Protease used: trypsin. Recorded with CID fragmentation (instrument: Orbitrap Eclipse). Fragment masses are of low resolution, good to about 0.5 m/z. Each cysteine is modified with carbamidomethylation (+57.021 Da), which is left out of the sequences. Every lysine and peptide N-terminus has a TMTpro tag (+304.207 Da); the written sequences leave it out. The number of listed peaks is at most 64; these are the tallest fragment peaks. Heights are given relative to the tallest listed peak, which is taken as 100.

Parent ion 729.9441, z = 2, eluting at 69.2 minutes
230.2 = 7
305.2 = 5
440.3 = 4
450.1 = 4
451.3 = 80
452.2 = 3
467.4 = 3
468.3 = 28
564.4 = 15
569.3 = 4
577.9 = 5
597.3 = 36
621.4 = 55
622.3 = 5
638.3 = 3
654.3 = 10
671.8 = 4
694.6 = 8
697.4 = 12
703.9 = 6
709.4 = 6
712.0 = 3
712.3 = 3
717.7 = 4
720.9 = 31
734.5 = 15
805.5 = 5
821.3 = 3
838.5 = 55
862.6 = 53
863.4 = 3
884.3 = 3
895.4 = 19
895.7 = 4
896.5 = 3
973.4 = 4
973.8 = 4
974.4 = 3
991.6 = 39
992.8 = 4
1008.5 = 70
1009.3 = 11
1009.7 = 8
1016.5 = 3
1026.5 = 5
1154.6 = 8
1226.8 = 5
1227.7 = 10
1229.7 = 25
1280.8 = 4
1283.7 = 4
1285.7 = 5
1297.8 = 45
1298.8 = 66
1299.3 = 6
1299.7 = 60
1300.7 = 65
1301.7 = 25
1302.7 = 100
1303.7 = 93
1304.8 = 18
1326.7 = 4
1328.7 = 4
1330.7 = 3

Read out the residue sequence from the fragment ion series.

Taking the precursor at m/z 729.9441 with its charge of 2+, we get a neutral mass of 1457.874 Da.

y series from the C-terminal end, starting value H2O + H+ (19.018):
y1 451.3: +432.3 = K(+304.21)
y2 564.4: +113.1 = L/I
y3 621.4: +57.0 = G
y4 734.5: +113.1 = L/I
y5 805.5: +71.0 = A
y6 862.6: +57.1 = G
y7 991.6: +129.0 = E
The whole peptide (MH+) lies 467.3 above the last y ion, matching Y with the terminal +304.21

b ladder, read from the N-terminal end, beginning with a proton (1.007):
b1 468.3: +467.3 = Y with the terminal +304.21
b2 597.3: +129.0 = E
b3 654.3: +57.0 = G
b5 838.5: +184.2 = perhaps A + L/I, or P + S (order unknown)
b6 895.4: +56.9 = G
b7 1008.5: +113.1 = L/I
Step from the final b ion to the whole peptide (MH+ - H2O): 432.4 = K(+304.21)

The peptide in the match is YEGALGIK, at 1457.874 Da by calculation. The steps do not tell L from I, so the letters chosen there are not shown by the ladders.

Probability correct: 99%
Fragment assignments: a(1) 440.3 | y(1) 451.3 | y(1) 13C 452.2 | b(1) 468.3 | y(2) 564.4 | a(2) 569.3 | b(2) 597.3 | y(3) 621.4 | y(3) 13C 622.3 | b(3) 654.3 | a(4) 697.4 | precursor-18^2 720.9 | y(4) 734.5 | y(5) 805.5 | b(5) 838.5 | y(6) 862.6 | y(6) 13C 863.4 | b(6) 895.4 | y(7) 991.6 | y(7) 13C 992.8 | b(7) 1008.5